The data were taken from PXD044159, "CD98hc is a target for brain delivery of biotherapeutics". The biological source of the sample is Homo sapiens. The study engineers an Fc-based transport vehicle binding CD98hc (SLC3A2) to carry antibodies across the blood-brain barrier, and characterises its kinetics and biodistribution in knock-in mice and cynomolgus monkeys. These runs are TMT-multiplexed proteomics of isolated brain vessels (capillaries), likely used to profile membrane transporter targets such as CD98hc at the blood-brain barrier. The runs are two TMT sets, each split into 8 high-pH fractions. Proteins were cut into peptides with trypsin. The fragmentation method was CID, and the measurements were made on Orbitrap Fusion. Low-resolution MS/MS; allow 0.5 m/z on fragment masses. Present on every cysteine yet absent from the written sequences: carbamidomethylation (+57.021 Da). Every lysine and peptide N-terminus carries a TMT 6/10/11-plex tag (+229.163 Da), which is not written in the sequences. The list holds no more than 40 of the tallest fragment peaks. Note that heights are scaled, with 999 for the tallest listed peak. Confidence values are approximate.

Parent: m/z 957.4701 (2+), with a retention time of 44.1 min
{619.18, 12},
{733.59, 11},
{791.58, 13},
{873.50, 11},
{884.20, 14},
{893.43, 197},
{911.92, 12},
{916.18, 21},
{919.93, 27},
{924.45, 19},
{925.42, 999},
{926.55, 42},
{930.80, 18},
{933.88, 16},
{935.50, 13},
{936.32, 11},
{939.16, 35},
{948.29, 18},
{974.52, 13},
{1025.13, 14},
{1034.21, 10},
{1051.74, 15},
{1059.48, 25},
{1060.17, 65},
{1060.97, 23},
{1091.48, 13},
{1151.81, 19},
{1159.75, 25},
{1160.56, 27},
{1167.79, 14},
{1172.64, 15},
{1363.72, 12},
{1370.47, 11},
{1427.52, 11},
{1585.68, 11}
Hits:
  GEAGPTGPM[Oxidation]GAM[Oxidation]GPLGPR (confidence 60%)
Neutral mass: 1912.926 Da
Peak assignments: no assignments